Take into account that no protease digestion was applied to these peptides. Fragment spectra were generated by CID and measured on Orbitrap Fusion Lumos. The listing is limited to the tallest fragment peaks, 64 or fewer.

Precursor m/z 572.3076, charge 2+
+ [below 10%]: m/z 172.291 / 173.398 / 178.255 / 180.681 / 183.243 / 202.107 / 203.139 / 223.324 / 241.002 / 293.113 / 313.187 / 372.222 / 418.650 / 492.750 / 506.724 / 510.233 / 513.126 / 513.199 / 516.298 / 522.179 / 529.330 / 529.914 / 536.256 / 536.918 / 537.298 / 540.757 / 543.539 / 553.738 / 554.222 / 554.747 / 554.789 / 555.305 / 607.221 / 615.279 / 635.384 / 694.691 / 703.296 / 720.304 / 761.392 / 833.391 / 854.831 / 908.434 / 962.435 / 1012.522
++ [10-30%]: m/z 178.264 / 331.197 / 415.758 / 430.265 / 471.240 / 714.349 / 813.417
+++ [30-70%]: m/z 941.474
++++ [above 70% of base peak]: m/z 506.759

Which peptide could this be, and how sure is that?
M[Oxidation]PEQIVVQAL (prob. 99%)

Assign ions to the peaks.
203.139 → y2
313.187 → y3-H2O
331.197 → y3
430.265 → y4
529.330 → y5
615.279 → b5
714.349 → b6
813.417 → b7
941.474 → b8

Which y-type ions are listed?
y2, y3, y4 and y5.